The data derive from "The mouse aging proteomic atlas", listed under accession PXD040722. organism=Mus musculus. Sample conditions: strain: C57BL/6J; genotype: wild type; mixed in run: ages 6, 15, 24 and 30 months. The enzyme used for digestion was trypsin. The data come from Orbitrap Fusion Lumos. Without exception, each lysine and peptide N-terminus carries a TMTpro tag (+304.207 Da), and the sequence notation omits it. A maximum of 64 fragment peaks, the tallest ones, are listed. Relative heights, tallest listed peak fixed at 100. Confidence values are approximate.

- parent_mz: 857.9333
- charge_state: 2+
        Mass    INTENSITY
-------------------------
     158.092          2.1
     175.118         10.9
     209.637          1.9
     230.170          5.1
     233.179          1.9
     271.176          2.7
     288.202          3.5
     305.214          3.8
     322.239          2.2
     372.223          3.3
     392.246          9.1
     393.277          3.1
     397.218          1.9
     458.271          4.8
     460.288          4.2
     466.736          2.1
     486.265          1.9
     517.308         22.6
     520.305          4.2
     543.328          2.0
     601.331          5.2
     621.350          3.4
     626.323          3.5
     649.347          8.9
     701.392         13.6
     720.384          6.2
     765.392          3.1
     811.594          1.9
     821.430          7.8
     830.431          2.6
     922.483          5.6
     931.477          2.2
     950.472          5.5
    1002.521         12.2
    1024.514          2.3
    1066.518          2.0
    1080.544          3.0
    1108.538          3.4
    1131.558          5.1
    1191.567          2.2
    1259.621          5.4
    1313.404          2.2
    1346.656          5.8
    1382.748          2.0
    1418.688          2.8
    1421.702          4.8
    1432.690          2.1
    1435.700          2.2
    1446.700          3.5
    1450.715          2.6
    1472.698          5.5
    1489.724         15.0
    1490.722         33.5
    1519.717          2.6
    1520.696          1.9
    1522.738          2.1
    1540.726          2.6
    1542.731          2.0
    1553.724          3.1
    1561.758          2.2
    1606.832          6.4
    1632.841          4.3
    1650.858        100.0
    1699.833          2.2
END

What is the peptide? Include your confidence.
SQEATEGTM[Oxidation]ATLR (confidence 99%)

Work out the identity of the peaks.
y1-NH3 at 158.092, y1 at 175.118, y2-NH3 at 271.176, y2 at 288.202, intact tag at 305.214, y3-NH3 at 372.223, b1 at 392.246, y4 at 460.288, b2 at 520.305, y5-CH4SO at 543.328, a3 at 621.350, b3 at 649.347, y7-CH4SO at 701.392, b4 at 720.384, y7 at 765.392, b5 at 821.430, y8-CH4SO at 830.431, a6 at 922.483, y9-CH4SO at 931.477, b6 at 950.472, y10-CH4SO at 1002.521, y10 at 1066.518, a8 at 1080.544, b8 at 1108.538, y11-CH4SO at 1131.558, y12-CH4SO at 1259.621, b12-H2O at 1522.738

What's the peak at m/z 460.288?
m/z 460.288: y4, the last 4 residues (ATLR), charge 1+.